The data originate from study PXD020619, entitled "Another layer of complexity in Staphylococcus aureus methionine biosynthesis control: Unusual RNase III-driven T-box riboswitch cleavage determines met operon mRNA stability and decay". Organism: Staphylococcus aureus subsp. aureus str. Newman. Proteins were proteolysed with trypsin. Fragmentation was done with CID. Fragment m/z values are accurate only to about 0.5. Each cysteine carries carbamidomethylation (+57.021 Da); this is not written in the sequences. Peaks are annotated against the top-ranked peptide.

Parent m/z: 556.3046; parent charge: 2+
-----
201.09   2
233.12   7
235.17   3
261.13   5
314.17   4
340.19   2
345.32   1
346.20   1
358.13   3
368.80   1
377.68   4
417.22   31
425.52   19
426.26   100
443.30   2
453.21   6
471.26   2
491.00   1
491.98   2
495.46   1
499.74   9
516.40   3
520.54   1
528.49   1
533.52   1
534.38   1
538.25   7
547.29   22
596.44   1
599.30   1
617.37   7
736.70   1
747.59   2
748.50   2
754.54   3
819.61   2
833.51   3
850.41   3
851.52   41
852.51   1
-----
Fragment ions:
| m/z | ion |
|---|---|
| 516.40 | y4 |
| 617.37 | y5 +T |
| 754.54 | y6 +H |
| 377.68 | y6^2+ |
| 851.52 | y7 +P |
| 426.26 | y7^2+ |
| 499.74 | y8^2+ +F |
| 261.13 | b2 +IF |
| 358.13 | b3 +P |
| 833.51 | y7-H2O |
| 417.22 | y7-H2O^2+ |
| 233.12 | a2 |
| 547.29 | precursor-H2O^2+ |
| 852.51 | y7 13C |
Suggested sequence: IFPHTPYTK[+8.0142], probability 99%
Mods: a heavy SILAC label on K9
Formula: C48[13C]6H78N10[15N]2O13
Mass error: -0.6 ppm
Share of listed intensity explained: 77%
Source protein: Large ribosomal subunit protein uL16 (rplP, A6QJ85)
Taxon: Staphylococcus aureus
Measured neutral mass: 1110.595 Da
Order taken from the database: P6-K9